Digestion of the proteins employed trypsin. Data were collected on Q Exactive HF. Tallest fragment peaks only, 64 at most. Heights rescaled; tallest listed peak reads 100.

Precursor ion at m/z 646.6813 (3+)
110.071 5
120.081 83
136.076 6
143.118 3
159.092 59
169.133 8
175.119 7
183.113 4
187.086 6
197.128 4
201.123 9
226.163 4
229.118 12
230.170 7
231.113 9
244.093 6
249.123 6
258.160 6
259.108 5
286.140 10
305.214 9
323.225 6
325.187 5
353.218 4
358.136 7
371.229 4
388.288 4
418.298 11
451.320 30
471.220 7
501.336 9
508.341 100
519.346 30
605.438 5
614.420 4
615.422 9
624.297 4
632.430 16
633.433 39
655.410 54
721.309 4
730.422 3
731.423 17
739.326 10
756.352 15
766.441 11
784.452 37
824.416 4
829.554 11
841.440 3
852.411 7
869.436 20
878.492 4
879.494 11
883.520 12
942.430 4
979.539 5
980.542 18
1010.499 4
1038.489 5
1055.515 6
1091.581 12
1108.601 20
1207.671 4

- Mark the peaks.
  * 120.081 = imm F
* 159.092 = imm W
* 201.123 = a2
* 226.163 = y1^2+
* 229.118 = b2
* 244.093 = internal DQ
* 286.140 = b3
* 305.214 = cleaved tag
* 358.136 = internal DQN
* 451.320 = y1
* 471.220 = internal IDQN
* 508.341 = y2
* 624.297 = b6-H2O
* 655.410 = y3
* 739.326 = b7-NH3
* 756.352 = b7
* 766.441 = y4-H2O
* 784.452 = y4
* 841.440 = a8
* 852.411 = b8-NH3
* 869.436 = b8
* 883.520 = y5
* 1038.489 = b9-NH3
* 1055.515 = b9

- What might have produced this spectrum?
  LDGIDQNLWVEFGK(tmtpro)
Confidence: 0.99

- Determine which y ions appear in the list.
  y1, y2, y3, y4 and y5.

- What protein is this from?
  Kynurenine--oxoglutarate transaminase 1 (Kyat1, Q08415), residues 10 to 23 (not unique: other genes encoding it, 1).

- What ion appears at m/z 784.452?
  You are looking at y4 at m/z 784.452, which corresponds to the last 4 residues (EFGK), charge 1+.

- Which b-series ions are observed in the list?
  b2, b3, b7, b8 and b9.